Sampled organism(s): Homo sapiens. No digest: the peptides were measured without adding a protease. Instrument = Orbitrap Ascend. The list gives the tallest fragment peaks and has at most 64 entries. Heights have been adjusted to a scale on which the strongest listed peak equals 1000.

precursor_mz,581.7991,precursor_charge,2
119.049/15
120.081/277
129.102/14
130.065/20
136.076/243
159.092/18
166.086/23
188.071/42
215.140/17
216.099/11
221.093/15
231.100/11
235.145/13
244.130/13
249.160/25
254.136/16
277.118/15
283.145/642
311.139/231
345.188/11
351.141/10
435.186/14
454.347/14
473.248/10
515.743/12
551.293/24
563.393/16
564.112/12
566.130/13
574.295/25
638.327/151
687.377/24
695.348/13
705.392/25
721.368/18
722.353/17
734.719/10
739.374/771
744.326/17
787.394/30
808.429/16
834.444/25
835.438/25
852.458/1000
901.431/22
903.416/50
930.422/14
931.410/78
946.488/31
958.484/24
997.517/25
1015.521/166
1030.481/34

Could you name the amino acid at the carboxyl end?
F, that is, phenylalanine.

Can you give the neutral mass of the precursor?
Taking the proton mass 1.00728 off the m/z and then multiplying by 2 gives 1161.584 Da.

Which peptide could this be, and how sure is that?
FYITSRTQF, 99%

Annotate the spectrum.
120.081: imm F | 136.076: imm Y | 166.086: y1 | 215.140: int IT | 277.118: y2-NH3 | 283.145: a2 | 311.139: b2 | 345.188: int TSR | 473.248: int SRTQ | 551.293: y4 | 638.327: y5 | 721.368: y6-H2O | 722.353: y6-NH3 | 739.374: y6 | 834.444: y7-H2O | 835.438: y7-NH3 | 852.458: y7 | 997.517: b8 | 1015.521: y8

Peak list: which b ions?
b2 and b8.